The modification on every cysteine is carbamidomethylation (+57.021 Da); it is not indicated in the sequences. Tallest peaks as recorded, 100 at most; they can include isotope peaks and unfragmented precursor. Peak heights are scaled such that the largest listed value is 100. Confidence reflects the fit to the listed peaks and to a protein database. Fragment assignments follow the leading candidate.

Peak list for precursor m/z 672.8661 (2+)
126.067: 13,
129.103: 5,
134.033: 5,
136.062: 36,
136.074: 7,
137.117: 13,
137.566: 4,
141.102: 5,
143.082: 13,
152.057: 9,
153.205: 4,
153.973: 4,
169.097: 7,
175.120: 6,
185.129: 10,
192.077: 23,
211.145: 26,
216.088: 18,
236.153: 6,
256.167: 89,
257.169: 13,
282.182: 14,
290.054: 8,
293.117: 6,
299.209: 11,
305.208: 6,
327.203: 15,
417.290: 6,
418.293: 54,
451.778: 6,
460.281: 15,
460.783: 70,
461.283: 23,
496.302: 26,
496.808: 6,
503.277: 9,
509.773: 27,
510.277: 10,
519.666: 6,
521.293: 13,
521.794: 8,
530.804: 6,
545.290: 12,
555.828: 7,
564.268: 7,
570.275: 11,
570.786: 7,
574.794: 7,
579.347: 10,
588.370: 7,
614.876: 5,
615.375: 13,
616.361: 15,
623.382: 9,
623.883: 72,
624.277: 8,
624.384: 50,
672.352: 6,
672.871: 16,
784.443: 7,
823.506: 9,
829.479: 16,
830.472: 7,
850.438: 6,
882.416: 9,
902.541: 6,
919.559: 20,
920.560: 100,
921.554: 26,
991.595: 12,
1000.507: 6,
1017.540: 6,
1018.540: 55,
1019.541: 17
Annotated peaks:
418.293,y3 +PR(+10)K(+8)
850.438,y6 +K(+8)ES(ph)
1018.540,y8 +PA
509.773,y8++
545.290,y9++ +A
143.082,b2 +AA
256.167,b3 +L
327.203,b4 +A
137.117,y1-H2O
616.361,y5-H3PO4
823.506,y7-H3PO4
920.560,y8-H3PO4
1000.507,y8-H2O
460.783,y8-H3PO4++
991.595,y9-H3PO4
496.302,y9-H3PO4++
588.370,y11-H3PO4++
829.479,b9-H3PO4
299.209,a4
623.883,p-H3PO4++
672.871,p++
141.102,AP-CO internal
169.097,AP internal
185.129,AL internal
282.182,LAP internal
305.208,PAK(+8) internal
257.169,b3 isotope
461.283,y8-H3PO4++ isotope
496.808,y9-H3PO4++ isotope
510.277,y8++ isotope
624.384,p-H3PO4++ isotope
830.472,b9-H3PO4 isotope
921.554,y8-H3PO4 isotope
1019.541,y8 isotope
Assignment: AALAPAK(+8)ES(ph)PR(+10)K(+8)
Chance of being right: 99%
Formula: C36[13C]18H96N9[15N]8O19P
Error: +0.3 ppm
Cleavages seen: 5 of 11
Protein's organism: Homo sapiens
Stretches of unproven order: P5-A6, K7-S9, P10-K12

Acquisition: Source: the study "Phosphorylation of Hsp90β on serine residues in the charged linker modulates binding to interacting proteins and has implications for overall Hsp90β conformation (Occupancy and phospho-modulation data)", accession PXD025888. Derived from Homo sapiens. The instrument was Orbitrap Fusion.